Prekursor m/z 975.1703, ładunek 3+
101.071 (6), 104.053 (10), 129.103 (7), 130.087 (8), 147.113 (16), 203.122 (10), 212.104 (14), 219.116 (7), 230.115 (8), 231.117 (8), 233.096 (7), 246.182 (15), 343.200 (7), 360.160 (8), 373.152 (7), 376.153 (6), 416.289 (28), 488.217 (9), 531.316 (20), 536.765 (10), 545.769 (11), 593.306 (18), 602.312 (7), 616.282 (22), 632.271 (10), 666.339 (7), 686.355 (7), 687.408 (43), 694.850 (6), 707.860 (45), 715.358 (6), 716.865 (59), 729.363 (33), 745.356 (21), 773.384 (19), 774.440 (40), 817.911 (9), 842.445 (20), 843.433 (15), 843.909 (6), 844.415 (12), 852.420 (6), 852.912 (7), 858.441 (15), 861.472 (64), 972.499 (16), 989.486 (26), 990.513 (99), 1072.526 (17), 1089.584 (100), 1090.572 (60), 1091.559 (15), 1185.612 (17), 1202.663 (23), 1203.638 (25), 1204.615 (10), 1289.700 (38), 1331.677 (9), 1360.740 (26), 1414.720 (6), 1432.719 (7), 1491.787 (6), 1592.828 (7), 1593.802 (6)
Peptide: MVEQQILM(ox)TLQTMASLVESSGVDGLVK, probability 50%; else MVEQQILM(ox)TLQTMASIVESSGVDGLVK, probability 50%
These differ only by I and L, which have the same mass.
Precursor neutral mass: 2922.489 Da
Peaks accounted for, taking the likeliest candidate: {"y_1": 147.113, "y_2": 246.182, "y_4": 416.289, "y_5": 531.316, "y_7": 687.408, "y_8": 774.440, "y_9": 861.472, "y_10": 990.513, "y_11": 1089.584, "y_12": 1202.663, "y_13": 1289.700, "y_14": 1360.740, "y_15": 1491.787, "y_16": 1592.828, "b_2": 231.117, "b_3": 360.160, "b_4": 488.217, "b_5": 616.282, "b_6": 729.363, "b_7": 842.445, "b_8": 989.486, "b_11": 1331.677, "b_12": 1432.719, "y_1-H2O": 129.103, "y_1-NH3": 130.087, "y_10-H2O": 972.499, "b_9-H2O": 1072.526, "b_10-H2O": 1185.612, "b_12-H2O": 1414.720, "a_2": 203.122, "int(QT-H2O)": 212.104, "int(QT)": 230.115, "int(TM)": 233.096, "int(TLQ)": 343.200, "imm Q": 101.071, "imm M": 104.053}

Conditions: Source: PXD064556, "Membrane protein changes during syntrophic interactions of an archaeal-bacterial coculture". The study's record names Nitratidesulfovibrio vulgaris str. Hildenborough and Methanococcus maripaludis S2. Digestion protease: trypsin. Recorded with HCD fragmentation (instrument: Orbitrap Exploris 480).